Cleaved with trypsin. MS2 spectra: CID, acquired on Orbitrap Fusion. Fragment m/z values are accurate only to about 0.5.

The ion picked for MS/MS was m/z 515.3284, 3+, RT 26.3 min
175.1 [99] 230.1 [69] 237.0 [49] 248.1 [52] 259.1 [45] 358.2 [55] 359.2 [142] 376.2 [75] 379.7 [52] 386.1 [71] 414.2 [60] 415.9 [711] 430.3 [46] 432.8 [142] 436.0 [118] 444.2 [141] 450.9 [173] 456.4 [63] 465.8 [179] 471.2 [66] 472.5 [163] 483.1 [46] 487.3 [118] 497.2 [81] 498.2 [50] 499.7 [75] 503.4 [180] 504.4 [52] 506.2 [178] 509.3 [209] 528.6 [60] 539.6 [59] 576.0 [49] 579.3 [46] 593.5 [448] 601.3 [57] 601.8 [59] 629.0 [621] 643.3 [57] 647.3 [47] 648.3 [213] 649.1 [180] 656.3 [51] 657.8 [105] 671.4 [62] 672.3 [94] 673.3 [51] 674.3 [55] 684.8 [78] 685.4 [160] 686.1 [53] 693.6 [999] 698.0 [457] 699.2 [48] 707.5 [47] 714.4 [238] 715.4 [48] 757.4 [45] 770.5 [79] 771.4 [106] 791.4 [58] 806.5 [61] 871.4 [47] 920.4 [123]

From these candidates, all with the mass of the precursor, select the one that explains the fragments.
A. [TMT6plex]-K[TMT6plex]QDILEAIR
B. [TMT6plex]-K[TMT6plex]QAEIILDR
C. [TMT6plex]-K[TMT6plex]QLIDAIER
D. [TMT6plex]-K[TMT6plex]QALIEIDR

A, sequence [TMT6plex]-K[TMT6plex]QDILEAIR. Match counts for b and y ions: 11 for A, 7 for B, 7 for C and 5 for D.

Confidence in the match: very strong, 99%
Fragment matches: y1 at 175.1, y3 at 359.2, y5 at 601.3, y6 at 714.4, b4^2+ at 472.5, b6^2+ at 593.5, b7^2+ at 629.0, b8^2+ at 685.4, precursor-H2O^3+ at 509.3